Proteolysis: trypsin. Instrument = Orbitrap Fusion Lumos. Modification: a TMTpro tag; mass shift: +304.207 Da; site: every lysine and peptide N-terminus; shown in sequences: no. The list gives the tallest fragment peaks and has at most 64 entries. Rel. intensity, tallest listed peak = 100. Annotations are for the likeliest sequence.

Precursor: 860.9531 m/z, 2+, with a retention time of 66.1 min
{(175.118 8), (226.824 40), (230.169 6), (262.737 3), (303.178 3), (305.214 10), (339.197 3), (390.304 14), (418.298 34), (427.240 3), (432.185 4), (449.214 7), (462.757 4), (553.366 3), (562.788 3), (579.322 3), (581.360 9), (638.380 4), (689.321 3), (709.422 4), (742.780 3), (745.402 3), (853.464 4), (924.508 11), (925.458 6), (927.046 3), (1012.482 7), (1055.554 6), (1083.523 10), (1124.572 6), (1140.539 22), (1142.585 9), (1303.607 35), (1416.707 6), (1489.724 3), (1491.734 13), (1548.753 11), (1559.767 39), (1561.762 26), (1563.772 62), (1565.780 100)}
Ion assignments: y(1) +R at 175.118 | y(2) +Q at 303.178 | y(4) +IY at 579.322 | y(8) at 925.458 | y(9) +S at 1012.482 | y(10) +A at 1083.523 | y(11) +G at 1140.539 | y(12) +Y at 1303.607 | b(1) +L at 418.298 | b(2) +Y at 581.360 | b(3) +G at 638.380 | b(4) +A at 709.422 | b(6) +SG at 853.464 | b(7) +A at 924.508 | b(8) +M at 1055.554 | b(9) +S at 1142.585 | y(3)-NH3 at 449.214 | b(9)-H2O at 1124.572 | a(1) at 390.304 | a(2) at 553.366 | intact tag at 305.214
Top candidate: LYGASGAMSIYQR (almost certain, 99%)
PTMs: only the fixed ones | Chemical formula: C70[13C]7H122N18[15N]2O22S | Theoretical neutral mass: 1719.8939 Da | Cleavages seen: 11 of 12 | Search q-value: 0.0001 | Neutral mass: 1719.892 Da | Order taken from the database: I10-Y11